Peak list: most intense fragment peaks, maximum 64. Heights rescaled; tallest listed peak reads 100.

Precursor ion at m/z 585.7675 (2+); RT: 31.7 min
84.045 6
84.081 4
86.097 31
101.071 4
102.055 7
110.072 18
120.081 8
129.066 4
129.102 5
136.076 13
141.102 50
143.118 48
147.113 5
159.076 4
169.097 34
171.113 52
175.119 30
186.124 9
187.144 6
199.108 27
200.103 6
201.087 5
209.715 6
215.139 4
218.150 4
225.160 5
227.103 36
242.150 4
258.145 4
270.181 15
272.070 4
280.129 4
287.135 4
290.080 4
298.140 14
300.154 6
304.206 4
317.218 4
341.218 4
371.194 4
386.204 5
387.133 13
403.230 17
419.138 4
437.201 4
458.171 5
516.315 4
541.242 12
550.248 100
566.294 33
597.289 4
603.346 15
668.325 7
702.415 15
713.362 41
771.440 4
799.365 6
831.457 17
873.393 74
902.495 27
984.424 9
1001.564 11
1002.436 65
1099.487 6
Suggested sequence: APEC(+57.02)FYVER (0.99)
Molecular formula: C52H75N13O16S | Cleavages seen: 7 of 8 | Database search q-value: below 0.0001 | From protein: Malic enzyme (NAD-binding) (maeA, Q0K6Z3) | Species: Cupriavidus necator | Order taken from the database: V7-E8
Peak labels: 175.12 [y1], 403.23 [y3], 566.29 [y4], 713.36 [y5], 873.39 [y6], 437.20 [y6^2+], 1002.44 [y7], 1099.49 [y8], 550.25 [y8^2+], 169.10 [b2], 298.14 [b3], 458.17 [b4], 287.14 [y2-17], 386.20 [y3-17], 984.42 [y7-18], 541.24 [y8-18^2+], 280.13 [b3-18], 141.10 [a2], 199.11 [internal PE-28], 227.10 [internal PE], 272.07 [internal EC(+57.02)-18], 290.08 [internal EC(+57.02)], 387.13 [internal PEC(+57.02)], 84.05 [immonium E-18], 102.06 [immonium E], 120.08 [immonium F], 136.08 [immonium Y]

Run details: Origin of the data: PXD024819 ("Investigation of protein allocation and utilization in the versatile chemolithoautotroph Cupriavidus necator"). Organism(s): Cupriavidus necator H16. Sample conditions: strain: H16 (DSM 428); genome: GCA_000009285.2; material: whole cells; setting: chemostat steady state; medium: minimal medium, ammonium limitation (fructose carbon source); dilution rate: 0.20 per hour. Protease: trypsin. MS instrument: Q Exactive HF | fragmentation: HCD.